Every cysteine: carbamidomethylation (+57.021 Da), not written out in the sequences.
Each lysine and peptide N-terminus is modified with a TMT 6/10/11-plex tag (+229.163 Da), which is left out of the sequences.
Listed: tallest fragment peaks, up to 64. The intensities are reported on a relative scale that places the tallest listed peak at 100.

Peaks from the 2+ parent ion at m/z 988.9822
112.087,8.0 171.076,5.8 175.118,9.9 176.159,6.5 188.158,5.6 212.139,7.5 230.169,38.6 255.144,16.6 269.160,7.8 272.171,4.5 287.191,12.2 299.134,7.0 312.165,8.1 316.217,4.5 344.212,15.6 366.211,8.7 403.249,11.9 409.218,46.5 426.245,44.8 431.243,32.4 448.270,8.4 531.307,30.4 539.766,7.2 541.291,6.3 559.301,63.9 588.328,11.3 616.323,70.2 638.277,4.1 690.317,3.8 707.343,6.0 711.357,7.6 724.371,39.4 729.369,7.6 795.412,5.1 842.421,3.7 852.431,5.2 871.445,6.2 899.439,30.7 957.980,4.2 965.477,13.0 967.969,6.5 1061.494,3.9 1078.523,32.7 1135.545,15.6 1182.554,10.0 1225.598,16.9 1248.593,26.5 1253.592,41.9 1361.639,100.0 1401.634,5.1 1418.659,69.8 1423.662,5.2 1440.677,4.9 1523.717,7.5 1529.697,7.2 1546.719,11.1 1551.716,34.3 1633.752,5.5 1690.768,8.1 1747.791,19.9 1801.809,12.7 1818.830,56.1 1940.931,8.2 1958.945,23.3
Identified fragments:
  175.118 y1
  272.171 y2
  426.245 y4
  724.371 y7
  795.412 y8
  852.431 y9
  965.477 y10
  1078.523 y11
  539.766 y11++
  1135.545 y12
  1248.593 y13
  1361.639 y14
  1418.659 y15
  1546.719 y16
  1633.752 y17
  1690.768 y18
  287.191 b1
  344.212 b2
  431.243 b3
  559.301 b4
  616.323 b5
  729.369 b6
  842.421 b7
  899.439 b8
  1182.554 b11
  1253.592 b12
  1423.662 b14
  1551.716 b15
  255.144 y2-NH3
  312.165 y3-NH3
  409.218 y4-NH3
  707.343 y7-NH3
  1061.494 y11-NH3
  1401.634 y15-NH3
  1529.697 y16-NH3
  541.291 b4-H2O
  711.357 b6-H2O
  316.217 a2
  403.249 a3
  531.307 a4
  588.328 a5
  871.445 a8
  1225.598 a12
  1523.717 a15
  171.076 int(GP[Oxidation])
  299.134 int(QGP[Oxidation])
  112.087 Imm-R-NH3
  230.169 tag ion
Top hit: GGSQGP[Oxidation]P[Oxidation]GP[Oxidation]P[Oxidation]GAP[Oxidation]GQPGPR
Probability correct: 0.75
Measured neutral mass: 1975.950 Da

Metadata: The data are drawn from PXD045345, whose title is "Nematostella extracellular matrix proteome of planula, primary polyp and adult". Sample origin: Nematostella vectensis. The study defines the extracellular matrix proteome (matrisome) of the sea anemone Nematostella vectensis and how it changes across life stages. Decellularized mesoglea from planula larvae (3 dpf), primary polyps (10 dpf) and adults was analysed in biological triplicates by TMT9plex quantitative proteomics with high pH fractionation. Conditions of this sample: material: decellularized mesoglea (extracellular matrix). Digestion of the proteins employed trypsin. The spectra were recorded on Q Exactive.